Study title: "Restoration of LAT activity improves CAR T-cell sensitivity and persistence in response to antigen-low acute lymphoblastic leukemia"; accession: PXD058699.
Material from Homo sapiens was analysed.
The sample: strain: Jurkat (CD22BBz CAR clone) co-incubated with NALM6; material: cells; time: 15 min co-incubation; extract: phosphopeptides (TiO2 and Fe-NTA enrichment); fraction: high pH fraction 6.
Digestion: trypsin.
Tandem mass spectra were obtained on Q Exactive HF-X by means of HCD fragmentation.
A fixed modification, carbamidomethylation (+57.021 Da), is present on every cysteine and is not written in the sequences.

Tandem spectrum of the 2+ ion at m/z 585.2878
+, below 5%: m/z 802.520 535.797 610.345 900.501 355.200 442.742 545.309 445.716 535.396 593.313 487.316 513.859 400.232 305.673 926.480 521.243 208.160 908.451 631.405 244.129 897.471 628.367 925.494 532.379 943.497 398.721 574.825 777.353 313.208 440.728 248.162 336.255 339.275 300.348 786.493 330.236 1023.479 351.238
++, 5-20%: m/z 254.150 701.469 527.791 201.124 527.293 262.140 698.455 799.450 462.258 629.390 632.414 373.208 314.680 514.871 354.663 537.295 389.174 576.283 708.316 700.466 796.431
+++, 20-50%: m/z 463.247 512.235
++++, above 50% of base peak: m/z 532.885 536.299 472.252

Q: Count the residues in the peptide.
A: It has 9 residues.

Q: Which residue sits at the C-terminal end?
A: Lysine, i.e. K.

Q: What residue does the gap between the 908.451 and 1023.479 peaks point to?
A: The gap is 115.028, which matches aspartate (D), residue mass 115.027.

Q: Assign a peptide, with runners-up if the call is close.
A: RRS[Phospho]LDSIDK
Reliability: good, 90%
Close rivals: RRS[Phospho]LDSLDK (speculative, 10%)

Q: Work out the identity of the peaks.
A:
* 536.299 = p-H3PO4++
* 463.247 = b8-H3PO4++
* 512.235 = b8++
* 262.140 = y2
* 462.258 = y4
* 354.663 = b5++
* 389.174 = b6-H2O++
* 576.283 = p-H2O++
* 708.316 = b5
* 610.345 = b5-H3PO4
* 445.716 = b7-H2O++
* 305.673 = b5-H3PO4++
* 908.451 = b7
* 244.129 = y2-H2O
* 925.494 = b8-H3PO4
* 777.353 = b6-H2O
* 313.208 = b2
* 248.162 = b4-H3PO4++
* 1023.479 = b8